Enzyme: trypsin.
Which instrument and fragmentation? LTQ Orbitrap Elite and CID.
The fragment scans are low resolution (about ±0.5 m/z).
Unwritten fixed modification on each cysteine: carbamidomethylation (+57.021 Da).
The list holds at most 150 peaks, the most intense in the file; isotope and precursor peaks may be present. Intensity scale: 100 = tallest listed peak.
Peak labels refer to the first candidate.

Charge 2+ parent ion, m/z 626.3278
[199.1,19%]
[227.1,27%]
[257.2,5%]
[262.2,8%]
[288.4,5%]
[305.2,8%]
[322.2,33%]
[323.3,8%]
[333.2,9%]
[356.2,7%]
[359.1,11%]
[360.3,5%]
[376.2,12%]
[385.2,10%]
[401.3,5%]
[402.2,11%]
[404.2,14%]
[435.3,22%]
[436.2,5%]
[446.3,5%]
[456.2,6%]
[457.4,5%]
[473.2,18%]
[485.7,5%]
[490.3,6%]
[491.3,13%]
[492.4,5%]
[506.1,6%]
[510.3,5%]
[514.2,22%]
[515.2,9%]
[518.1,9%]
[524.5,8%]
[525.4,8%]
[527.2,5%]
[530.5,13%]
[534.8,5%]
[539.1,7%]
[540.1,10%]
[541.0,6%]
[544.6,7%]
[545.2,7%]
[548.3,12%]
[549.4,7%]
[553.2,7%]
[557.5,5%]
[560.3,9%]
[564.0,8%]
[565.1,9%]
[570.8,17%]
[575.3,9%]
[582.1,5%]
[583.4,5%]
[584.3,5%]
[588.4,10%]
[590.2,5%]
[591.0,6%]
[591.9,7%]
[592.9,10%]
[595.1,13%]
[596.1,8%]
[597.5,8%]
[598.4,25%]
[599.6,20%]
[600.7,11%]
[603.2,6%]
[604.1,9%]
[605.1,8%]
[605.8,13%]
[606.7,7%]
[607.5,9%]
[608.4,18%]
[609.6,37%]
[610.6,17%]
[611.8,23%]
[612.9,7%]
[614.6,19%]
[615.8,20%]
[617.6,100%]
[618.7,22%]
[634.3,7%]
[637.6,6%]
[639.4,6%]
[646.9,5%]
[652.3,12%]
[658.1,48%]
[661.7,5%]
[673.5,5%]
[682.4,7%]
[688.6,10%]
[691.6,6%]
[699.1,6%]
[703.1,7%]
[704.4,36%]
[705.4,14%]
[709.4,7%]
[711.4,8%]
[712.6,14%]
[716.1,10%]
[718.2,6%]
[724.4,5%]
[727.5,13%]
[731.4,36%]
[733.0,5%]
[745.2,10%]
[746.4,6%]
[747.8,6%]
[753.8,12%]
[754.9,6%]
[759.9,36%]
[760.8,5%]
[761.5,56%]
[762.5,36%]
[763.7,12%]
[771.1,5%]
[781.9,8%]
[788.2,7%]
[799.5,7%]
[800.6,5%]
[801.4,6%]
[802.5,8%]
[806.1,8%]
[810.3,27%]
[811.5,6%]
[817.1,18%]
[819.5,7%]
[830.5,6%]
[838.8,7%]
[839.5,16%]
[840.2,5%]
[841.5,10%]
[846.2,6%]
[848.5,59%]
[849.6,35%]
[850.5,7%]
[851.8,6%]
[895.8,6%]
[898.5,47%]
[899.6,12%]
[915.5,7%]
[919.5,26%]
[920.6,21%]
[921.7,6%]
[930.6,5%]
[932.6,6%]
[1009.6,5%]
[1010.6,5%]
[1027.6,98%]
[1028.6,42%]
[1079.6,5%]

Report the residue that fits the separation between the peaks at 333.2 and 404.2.
The difference is 71.0, which corresponds to alanine (A), residue mass 71.0.

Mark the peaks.
322.2: y2 +FR, 435.3: y3 +L, 607.5: y5 +TA, 704.4: y6 +P, 761.5: y7 +G, 848.5: y8 +S, 919.5: y9 +A, 262.2: b3 +FGG, 333.2: b4 +A, 404.2: b5 +A, 491.3: b6 +S, 548.3: b7 +G, 930.6: b11, 473.2: b6-H2O, 376.2: a5, 617.6: prec-H2O^2+, 436.2: y3 M+1, 492.4: b6 M+1, 705.4: y6 M+1, 849.6: y8 M+1

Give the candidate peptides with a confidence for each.
  FGGAASGPTALFR (99%)

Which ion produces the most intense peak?
The ion observed at m/z 617.6 is prec-H2O^2+. It represents the whole peptide after loss of water.

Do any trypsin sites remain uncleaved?
Missed cleavages: none.

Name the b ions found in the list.
b3, b4, b5, b6, b7 and b11.

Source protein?
Smoothelin-like protein 1 (Smtnl1, Q99LM3), residues 321 to 333.